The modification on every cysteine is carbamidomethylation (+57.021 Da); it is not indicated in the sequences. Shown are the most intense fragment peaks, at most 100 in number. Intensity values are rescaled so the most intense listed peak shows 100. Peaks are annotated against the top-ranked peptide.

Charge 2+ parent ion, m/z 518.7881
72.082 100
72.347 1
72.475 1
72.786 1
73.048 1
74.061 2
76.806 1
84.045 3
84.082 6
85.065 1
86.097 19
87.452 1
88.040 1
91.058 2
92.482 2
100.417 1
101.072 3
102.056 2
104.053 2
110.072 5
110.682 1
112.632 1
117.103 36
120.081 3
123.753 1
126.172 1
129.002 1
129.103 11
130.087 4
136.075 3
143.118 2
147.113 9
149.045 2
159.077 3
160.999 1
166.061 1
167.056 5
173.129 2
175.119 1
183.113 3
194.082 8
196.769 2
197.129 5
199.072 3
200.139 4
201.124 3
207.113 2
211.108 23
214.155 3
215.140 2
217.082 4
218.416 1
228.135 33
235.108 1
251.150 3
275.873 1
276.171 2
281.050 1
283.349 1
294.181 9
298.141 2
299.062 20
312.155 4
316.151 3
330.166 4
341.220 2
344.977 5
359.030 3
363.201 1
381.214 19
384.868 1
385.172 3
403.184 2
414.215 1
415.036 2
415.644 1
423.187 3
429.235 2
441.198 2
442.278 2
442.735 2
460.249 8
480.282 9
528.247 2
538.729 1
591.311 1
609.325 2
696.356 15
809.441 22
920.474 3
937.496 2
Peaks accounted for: 72.082 (V immonium); 228.135 (b2+); 211.108 (b2-NH3+); 809.441 (y7+); 86.097 (L/I immonium); 381.214 (y3+); 696.356 (y6+); 129.103 (y1-H2O+); 147.113 (y1+); 480.282 (y4+); 294.181 (y2+); 460.249 (y8-H2O++); 84.082 (K-NH3 immonium); 217.082 (int SE); 312.155 (int LSE-H2O); 200.139 (a2+); 330.166 (int LSE); 130.087 (y1-NH3+); 84.045 (E-H2O immonium); 316.151 (int SEV); 101.072 (Q immonium); 920.474 (y8-NH3+); 120.081 (F immonium); 201.124 (int LS); 183.113 (int LS-H2O); 199.072 (int SE-H2O); 173.129 (int LS-CO); 102.056 (E immonium); 609.325 (y5+); 937.496 (y8+); 276.171 (y2-H2O+); 403.184 (int SEVS); 341.220 (b3+); 429.235 (int LSEV); 207.113 (int SF-CO); 298.141 (int SEV-H2O); 591.311 (y5-H2O+); 363.201 (y3-H2O+); 235.108 (int SF)
Best candidate: VQLSEVSFK
Reliability: 99%
Modifications: none; Calculated monoisotopic mass: 1035.5601 Da; Precursor error: +1.5 ppm; Explained intensity: 68%; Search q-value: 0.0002; Source protein: Beta-hexosaminidase (hexb, A0A8P4KP05); Location: 60-68; Species: Dicentrarchus labrax; Measured neutral mass: 1035.562 Da; Order taken from the database: none

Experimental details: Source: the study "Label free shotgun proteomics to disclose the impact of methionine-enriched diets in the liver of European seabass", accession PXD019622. Sample species: Dicentrarchus labrax. Sample details: material: liver; time: 85 days of feeding. The proteins had been digested by trypsin. Analysis was carried out on Q Exactive.